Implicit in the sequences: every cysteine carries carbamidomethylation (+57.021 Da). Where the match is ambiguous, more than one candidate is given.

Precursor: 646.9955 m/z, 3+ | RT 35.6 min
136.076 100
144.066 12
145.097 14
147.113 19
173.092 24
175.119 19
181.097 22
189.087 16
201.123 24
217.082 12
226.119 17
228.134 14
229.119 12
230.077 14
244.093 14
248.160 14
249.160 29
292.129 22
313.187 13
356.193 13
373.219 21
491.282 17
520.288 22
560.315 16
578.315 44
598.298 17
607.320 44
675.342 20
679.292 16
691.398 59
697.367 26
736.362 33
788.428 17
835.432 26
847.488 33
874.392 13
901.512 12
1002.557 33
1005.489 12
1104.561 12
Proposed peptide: IYDATDINDAGVISATATK
P(correct): 0.90
PTMs: none
Chemical formula: C83H135N21O32
Monoisotopic mass: 1937.9582 Da
Matched intensity: 39%
Precursor neutral mass: 1937.965 Da
Order taken from the database: I1-D6, I7-A10, G11-V12, A15-A17
Peaks accounted for: imm Y (136.076) | y7 (691.398) | y6 (578.315) | y9 (847.488) | a2 (249.160) | y1 (147.113) | y5 (491.282) | b6 (679.292) | y2 (248.160) | DAG internal (244.093) | AGV internal (228.134)

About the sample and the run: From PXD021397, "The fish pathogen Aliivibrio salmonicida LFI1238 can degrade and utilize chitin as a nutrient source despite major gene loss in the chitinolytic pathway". The analysed material came from Aliivibrio salmonicida LFI1238. Experimental condition: strain: LFI1238; medium: minimal medium with 1% beta-chitin as sole carbon source; time: mid-exponential phase. Enzyme: trypsin. Instrument: Q Exactive (fragmentation by HCD).